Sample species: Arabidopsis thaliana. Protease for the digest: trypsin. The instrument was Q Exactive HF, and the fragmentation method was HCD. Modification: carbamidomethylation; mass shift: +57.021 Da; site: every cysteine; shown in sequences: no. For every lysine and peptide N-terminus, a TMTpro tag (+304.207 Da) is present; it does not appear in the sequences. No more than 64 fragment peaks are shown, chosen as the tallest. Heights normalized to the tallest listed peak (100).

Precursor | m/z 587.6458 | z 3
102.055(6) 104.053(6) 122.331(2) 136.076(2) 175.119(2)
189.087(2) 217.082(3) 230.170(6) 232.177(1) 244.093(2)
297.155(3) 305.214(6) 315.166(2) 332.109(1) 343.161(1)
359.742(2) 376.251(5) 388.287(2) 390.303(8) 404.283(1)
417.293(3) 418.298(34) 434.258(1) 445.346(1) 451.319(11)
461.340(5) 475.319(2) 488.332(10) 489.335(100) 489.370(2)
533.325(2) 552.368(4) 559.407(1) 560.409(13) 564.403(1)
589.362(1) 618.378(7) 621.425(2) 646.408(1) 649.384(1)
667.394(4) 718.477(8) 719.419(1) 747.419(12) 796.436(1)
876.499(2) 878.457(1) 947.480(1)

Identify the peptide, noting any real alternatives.
* AIEEMSEDTK: 99%

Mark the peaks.
y1: 451.32
y2: 552.37
y3: 667.39
y4: 796.44
b1: 376.25
b2: 489.34
b3: 618.38
b4: 747.42
b5: 878.46
y3-H2O: 649.38
b6-H2O: 947.48
a2: 461.34
int(SE-CO): 189.09
int(SE): 217.08
int(SED): 332.11
Imm-E: 102.06
Imm-M: 104.05
whole tag: 305.21

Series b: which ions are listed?
b1, b2, b3, b4 and b5.